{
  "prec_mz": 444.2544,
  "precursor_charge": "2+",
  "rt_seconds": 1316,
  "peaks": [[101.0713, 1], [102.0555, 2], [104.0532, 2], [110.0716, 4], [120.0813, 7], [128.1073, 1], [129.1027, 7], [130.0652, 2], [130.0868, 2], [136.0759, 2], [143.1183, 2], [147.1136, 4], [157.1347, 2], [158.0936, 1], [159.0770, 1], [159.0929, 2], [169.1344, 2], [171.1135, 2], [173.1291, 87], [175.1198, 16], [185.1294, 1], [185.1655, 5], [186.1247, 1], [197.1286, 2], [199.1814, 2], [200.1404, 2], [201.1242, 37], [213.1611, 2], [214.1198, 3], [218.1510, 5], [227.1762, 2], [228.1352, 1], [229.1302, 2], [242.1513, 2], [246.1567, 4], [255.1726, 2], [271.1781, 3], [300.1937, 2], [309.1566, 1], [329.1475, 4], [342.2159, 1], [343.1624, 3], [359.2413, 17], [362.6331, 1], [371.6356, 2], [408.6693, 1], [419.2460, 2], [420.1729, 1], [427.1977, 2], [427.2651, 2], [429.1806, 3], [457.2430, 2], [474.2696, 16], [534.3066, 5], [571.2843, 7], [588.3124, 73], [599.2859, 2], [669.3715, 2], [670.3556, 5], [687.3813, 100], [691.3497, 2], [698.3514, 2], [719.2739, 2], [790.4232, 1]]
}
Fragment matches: 157.1347 [internal LA-CO]; 158.0936 [y1-NH3]; 173.1291 [a2]; 175.1198 [y1]; 185.1294 [internal LA]; 185.1655 [internal LV-CO]; 186.1247 [internal VN-CO]; 201.1242 [b2]; 213.1611 [internal LV]; 214.1198 [internal VN]; 229.1302 [y2-NH3]; 246.1567 [y2]; 300.1937 [b3]; 329.1475 [internal VND]; 342.2159 [y3-NH3]; 343.1624 [internal NDL]; 359.2413 [y3]; 457.2430 [y4-NH3]; 474.2696 [y4]; 571.2843 [y5-NH3]; 588.3124 [y5]; 669.3715 [y6-H2O]; 670.3556 [y6-NH3]; 687.3813 [y6]
Match: SLVNDLAR
Assignment confidence: very high, 99%
Molecular formula: C37H66N12O13
Share of listed intensity explained: 80%
Bonds covered: 6 of 7
From protein: Probable Brix domain-containing ribosomal biogenesis protein (MMP0247, Q6M0M3)
Position in protein: 15-22
Organism: Methanococcus maripaludis

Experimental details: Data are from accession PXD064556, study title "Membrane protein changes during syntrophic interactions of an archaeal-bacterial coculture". The study's record names Nitratidesulfovibrio vulgaris str. Hildenborough and Methanococcus maripaludis S2. Sample details: material: whole cells; medium: CCMA medium, anaerobic, 37 °C; time: stationary phase. The proteins were cleaved with trypsin. The instrument was Orbitrap Exploris 480, and the fragmentation method was HCD.